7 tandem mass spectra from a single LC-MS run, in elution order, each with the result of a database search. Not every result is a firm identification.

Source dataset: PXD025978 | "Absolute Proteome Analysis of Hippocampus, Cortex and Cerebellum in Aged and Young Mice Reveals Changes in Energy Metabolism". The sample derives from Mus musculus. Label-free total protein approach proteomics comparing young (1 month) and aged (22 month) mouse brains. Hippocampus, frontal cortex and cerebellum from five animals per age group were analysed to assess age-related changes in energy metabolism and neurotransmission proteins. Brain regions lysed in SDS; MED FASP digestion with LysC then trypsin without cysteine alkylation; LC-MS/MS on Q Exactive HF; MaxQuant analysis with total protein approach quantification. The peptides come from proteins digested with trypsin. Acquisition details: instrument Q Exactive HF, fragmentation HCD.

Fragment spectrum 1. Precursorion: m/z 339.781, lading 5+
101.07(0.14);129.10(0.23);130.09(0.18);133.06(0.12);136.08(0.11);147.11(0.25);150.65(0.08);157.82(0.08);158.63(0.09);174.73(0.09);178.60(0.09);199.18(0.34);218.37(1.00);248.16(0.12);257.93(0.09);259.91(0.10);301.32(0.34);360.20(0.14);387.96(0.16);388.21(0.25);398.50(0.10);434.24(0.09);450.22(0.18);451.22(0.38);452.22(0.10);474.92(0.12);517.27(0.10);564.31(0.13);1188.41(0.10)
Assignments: none
Top candidate: no peptide assigned

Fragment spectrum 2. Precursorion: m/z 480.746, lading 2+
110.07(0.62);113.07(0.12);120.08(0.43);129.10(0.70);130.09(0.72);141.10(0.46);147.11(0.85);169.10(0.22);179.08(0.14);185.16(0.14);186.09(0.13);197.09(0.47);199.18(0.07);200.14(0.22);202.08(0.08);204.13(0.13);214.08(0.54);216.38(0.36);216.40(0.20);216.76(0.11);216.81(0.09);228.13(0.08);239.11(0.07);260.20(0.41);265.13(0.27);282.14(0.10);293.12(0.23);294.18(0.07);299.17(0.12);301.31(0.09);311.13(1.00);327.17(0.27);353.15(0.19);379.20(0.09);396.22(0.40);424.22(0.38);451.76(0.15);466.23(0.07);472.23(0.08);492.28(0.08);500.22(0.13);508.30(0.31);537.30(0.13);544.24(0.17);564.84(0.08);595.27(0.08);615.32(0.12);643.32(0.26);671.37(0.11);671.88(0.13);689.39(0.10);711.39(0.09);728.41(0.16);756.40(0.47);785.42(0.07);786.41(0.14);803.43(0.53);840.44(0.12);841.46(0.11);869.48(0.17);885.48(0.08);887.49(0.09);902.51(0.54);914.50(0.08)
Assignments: none
Top candidate: no peptide assigned

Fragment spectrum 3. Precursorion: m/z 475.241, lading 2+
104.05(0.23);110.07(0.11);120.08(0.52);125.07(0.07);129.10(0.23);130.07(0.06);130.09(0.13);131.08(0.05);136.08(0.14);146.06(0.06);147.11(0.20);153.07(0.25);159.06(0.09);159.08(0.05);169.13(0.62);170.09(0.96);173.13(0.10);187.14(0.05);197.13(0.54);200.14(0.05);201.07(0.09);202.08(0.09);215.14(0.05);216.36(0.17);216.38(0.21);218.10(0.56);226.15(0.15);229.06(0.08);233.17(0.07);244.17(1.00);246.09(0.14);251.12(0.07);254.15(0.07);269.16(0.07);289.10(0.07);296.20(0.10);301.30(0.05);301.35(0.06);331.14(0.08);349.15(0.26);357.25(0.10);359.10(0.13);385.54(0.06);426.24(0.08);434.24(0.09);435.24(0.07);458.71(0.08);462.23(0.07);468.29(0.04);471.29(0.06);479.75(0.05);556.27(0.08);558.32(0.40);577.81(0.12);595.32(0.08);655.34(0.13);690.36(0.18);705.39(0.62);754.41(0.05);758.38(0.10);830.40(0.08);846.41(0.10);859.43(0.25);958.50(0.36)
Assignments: none
Top candidate: unidentified

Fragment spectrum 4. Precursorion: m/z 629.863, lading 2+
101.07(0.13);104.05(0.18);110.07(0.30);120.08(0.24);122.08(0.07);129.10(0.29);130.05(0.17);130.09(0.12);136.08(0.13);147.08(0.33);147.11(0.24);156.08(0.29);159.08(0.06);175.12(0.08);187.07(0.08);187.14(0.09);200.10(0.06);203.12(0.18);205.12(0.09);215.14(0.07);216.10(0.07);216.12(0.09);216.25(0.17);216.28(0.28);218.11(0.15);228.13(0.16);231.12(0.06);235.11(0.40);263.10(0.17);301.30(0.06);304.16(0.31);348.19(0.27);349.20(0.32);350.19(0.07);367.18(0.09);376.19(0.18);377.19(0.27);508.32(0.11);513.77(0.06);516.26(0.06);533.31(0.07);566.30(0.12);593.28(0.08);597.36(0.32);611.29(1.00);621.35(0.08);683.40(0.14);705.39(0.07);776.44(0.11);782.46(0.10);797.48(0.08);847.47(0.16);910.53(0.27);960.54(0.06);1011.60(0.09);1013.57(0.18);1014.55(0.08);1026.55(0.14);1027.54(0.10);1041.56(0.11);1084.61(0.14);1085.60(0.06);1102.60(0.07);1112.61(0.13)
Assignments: none
Top candidate: unidentified

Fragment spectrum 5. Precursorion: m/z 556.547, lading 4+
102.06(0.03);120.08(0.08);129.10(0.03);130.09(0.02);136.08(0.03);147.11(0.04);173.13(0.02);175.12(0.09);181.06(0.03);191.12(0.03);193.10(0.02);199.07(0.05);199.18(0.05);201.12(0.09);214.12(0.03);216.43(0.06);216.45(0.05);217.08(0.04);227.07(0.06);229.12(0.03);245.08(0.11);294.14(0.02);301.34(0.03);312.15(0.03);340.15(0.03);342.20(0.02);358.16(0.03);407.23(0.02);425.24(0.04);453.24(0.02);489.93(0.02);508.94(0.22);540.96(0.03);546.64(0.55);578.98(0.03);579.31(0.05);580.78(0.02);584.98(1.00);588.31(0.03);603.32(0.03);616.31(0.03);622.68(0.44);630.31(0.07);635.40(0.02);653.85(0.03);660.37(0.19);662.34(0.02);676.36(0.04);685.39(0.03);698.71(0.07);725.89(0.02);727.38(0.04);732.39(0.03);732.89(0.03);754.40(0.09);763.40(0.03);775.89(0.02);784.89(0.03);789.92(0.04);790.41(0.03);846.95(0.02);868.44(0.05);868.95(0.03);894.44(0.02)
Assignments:
ion	m/z
y1 +R	175.12
y12(3+)	489.93
y13(3+) +G	508.94
y14(3+) +L	546.64
y15(3+) +D	584.98
y16(3+) +I	622.68
y17(3+) +L	660.37
y18(3+) +D	698.71
b2 +ED	245.08
b3 +L	358.16
b15(2+)	846.95
y11-NH3(2+)	676.36
y12-NH3(2+)	725.89
y13-NH3(2+)	754.40
b2-H2O	227.07
b3-H2O	340.15
b4-H2O	453.24
a1	102.06
a2	217.08
int. VT-CO	173.13
int. VT	201.12
int. DL	229.12
int. DLI	342.20
Top candidate: EDLIDLGVTRVGHRMNIER
Probability correct: 95%
Not ruled out: none
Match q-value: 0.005 | Order taken from the database: V8-M15, N16-E18

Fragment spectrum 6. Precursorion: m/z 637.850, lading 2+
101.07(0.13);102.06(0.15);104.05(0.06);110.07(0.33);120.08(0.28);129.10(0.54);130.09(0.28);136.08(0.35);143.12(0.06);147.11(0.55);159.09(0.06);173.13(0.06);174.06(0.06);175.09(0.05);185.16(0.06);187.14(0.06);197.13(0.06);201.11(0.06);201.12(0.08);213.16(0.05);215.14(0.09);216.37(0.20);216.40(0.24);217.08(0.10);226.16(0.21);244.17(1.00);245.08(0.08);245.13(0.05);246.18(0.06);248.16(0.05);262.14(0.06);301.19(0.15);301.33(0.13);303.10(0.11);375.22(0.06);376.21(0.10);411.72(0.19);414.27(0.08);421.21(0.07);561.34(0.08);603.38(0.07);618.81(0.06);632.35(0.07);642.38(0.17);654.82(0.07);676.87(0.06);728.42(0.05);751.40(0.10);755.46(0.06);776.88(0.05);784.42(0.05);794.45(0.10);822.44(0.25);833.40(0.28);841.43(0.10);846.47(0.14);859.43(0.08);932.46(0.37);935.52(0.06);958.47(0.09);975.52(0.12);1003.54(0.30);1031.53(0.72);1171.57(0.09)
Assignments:
ion	m/z
y1 +K	147.11
y2 +P	244.17
b2 +TV	201.12
b6	632.35
b9 +ERN	1031.53
y1-H2O	129.10
y1-NH3	130.09
y2-H2O	226.16
a2	173.13
a9	1003.54
imm. E	102.06
Top candidate: TVSCLKERNPK
Probability correct: 40%
Not ruled out: none
Likely interfering peptide: HVRVMAGALEGDIFIGPK [z=3] - y3 301.19, y4 414.27, y5 561.34, b8 822.44, y9 975.52

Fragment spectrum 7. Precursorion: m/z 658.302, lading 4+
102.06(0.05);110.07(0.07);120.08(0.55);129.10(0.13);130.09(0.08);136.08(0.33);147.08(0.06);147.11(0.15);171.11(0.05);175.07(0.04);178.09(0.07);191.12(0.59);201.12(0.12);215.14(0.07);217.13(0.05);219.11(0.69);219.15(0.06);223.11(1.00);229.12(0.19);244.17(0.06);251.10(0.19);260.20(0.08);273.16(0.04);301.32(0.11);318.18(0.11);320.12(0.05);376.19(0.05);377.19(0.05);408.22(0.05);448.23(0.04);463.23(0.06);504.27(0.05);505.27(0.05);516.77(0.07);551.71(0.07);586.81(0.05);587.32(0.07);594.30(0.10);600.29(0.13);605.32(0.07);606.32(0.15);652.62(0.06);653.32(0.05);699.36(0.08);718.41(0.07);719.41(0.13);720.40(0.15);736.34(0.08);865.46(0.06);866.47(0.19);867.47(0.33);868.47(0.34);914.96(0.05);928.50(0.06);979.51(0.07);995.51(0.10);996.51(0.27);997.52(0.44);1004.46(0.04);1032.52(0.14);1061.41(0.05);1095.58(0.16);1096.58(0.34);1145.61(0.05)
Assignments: none
Top candidate: not identified